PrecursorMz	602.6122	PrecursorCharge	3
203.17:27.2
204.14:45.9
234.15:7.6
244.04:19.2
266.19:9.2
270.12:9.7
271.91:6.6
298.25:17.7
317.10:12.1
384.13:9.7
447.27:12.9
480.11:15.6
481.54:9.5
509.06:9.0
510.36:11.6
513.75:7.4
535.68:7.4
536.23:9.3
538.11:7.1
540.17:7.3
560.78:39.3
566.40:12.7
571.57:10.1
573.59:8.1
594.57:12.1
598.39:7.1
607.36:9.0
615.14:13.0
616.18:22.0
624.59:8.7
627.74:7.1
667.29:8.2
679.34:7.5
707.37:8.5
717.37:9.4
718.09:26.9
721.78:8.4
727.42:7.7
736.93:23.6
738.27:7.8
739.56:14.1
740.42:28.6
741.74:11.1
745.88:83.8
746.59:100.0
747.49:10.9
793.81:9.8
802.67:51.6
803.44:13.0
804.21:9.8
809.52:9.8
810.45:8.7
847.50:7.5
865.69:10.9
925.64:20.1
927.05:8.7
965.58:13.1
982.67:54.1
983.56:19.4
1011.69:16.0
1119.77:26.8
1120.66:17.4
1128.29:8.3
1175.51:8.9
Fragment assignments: y9 at 982.67, y14++ at 802.67, y2 at 204.14, b2 at 203.17, y10 at 1119.77, y8 at 925.64, y9 13C at 983.56, b3-H2O or y5++ at 298.25, y10 13C at 1120.66, y7 at 739.56, y12++ at 717.37, y11++ at 624.59, y14+++ at 535.68
Plausible peptides:
1) DSLGWQHGWGSDYLGK (99%)
Explained intensity: 30% | Bonds covered: 8 of 15 | Precursor neutral mass: 1804.815 Da | Stretches of unproven order: D1-S2, L3-G4, G10-L14, G15-K16

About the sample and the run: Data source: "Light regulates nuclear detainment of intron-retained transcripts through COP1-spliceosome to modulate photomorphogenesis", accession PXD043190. Species sampled: Arabidopsis thaliana. Conditions of this sample: genotype: DCS4 overexpression (Flag tag); treatment: immunoprecipitation bait DCS4 (Flag tag). The peptides come from proteins digested with trypsin. Acquisition: HCD on Orbitrap Fusion. Fragment tolerance: 0.5 m/z.